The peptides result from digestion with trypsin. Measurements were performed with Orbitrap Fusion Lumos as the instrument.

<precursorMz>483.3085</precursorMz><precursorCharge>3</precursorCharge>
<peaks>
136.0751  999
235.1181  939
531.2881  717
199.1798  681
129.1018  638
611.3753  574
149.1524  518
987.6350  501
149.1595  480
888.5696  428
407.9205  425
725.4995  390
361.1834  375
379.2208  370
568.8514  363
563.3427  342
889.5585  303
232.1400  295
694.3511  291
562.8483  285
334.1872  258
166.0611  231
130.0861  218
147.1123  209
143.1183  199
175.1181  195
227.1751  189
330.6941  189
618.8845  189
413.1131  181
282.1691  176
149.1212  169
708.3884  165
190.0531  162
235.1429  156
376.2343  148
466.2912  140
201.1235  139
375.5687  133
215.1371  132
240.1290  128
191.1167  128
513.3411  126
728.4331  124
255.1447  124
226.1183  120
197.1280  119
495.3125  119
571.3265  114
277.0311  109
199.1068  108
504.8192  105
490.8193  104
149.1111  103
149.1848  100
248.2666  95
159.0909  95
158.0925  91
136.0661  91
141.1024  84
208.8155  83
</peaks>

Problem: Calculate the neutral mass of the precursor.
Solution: Using (m/z − 1.00728) × 3, the mass is 1446.904 Da.

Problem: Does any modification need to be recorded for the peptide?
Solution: No modification to report.

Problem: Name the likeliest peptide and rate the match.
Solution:
  ILPHVYPIRLVK (confidence 0.99)

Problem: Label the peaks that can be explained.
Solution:
y1	147.11
y6	725.50
y7	888.57
y8	987.64
y9++	562.85
y9+++	375.57
y10++	611.38
y10+++	407.92
b2	227.18
y1-H2O	129.10
y1-NH3	130.09
a2	199.18
PHV internal	334.19
Y immonium	136.08